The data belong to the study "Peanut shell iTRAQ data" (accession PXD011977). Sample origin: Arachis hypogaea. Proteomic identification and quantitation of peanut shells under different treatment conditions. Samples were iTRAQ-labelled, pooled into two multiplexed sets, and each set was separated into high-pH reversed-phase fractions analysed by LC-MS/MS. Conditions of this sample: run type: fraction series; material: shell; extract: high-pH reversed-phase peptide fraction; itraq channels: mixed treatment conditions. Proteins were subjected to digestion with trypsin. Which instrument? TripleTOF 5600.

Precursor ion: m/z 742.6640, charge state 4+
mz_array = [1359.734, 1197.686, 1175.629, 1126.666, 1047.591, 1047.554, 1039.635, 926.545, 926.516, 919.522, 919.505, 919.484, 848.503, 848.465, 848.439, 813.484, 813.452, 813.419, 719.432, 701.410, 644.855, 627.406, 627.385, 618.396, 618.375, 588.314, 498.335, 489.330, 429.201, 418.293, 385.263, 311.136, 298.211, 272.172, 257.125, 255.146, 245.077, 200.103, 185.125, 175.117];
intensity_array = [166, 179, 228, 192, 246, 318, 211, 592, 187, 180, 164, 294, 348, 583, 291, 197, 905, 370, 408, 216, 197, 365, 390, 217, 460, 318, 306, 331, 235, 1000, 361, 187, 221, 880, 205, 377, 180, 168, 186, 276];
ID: [iTRAQ8plex]-IAETEAQQIALLANASLLADELLPR (confidence 99%)
Elemental formula: C124[13C]7H223N34[15N]O42; Calculated monoisotopic mass: 2966.6595 Da; Precursor mass error: -11.0 ppm; Matched intensity: 73%; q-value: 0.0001; Residues the ladder does not order: I9-A10, L11-N14, A19-D20
Assigned peaks: 418.293 is b1 | 813.452 is y7 | 272.172 is y2 | 926.545 is y8 | 848.465 is b5 | 618.375 is b3 | 719.432 is b4 | 627.385 is y5 | 255.146 is y2-NH3 | 385.263 is y3 | 489.330 is b2 | 1047.554 is b7 | 498.335 is y4 | 175.117 is y1 | 429.201 is int(LADE) | 1175.629 is b8 | 298.211 is int(IAL) | 701.410 is b4-H2O | 1039.635 is y9 | 257.125 is int(QQ) | 1126.666 is y10 | 245.077 is int(DE) | 1197.686 is y11 | 200.103 is int(AQ) | 1359.734 is b10 | 919.505 is b6